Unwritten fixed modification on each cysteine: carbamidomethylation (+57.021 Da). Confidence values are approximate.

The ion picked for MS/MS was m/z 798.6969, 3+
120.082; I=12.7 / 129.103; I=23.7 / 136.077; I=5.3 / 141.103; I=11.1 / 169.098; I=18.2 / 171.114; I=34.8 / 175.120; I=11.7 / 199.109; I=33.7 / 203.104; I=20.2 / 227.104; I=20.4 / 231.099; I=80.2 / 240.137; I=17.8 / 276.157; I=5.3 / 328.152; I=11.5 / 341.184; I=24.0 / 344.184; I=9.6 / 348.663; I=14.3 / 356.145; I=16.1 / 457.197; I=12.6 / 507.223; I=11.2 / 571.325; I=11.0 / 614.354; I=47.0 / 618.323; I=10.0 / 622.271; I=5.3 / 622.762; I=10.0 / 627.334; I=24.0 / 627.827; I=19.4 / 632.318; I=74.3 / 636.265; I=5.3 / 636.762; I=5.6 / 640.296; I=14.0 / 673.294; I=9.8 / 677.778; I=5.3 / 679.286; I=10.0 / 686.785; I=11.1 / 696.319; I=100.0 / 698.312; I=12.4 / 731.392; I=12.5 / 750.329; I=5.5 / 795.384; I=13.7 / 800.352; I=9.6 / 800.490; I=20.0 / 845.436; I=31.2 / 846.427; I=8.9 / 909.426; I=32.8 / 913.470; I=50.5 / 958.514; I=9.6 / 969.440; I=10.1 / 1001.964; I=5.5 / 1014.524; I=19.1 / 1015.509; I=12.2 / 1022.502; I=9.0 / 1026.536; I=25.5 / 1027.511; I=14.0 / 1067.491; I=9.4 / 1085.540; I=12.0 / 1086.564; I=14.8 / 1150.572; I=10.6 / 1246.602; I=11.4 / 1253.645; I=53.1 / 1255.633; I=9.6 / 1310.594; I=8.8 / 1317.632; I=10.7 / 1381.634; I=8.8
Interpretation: TPEEFSQGHACGAINVPYM[+15.9949]NR (99%)
PTMs: oxidation on M19 | Molecular formula: C101H152N30O34S2 | Precursor mass error: +6.7 ppm | Intensity explained: 46%
Identified fragments:
  175.12 y1
  696.32 y5
  348.66 y5^2
  795.38 y6
  909.43 y7
  1022.50 y8
  1150.57 y10
  1310.59 y11
  1381.63 y12
  969.44 y17^2
  199.11 b2
  328.15 b3
  457.20 b4
  507.22 b9^2
  622.76 b11^2
  686.79 b13^2
  800.35 b15^2
  632.32 y5-64
  679.29 y5-17
  731.39 y6-64
  845.44 y7-64
  958.51 y8-64
  1246.60 y11-64
  673.29 b6-18
  677.78 b13-18^2
  171.11 a2
  356.15 PEE internal
  120.08 Imm-F
  136.08 Imm-Y

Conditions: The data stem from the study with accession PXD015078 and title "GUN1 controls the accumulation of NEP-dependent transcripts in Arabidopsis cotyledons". Sampled organism(s): Arabidopsis thaliana. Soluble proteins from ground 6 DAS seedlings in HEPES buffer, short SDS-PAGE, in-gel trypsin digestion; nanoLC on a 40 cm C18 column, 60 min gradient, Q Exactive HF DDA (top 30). Conditions of this sample: strain: Col-0; genotype: wild type; material: seedlings (cotyledons); treatment: lincomycin; time: 6 days after sowing; extract: soluble protein fraction. Proteins were digested with trypsin.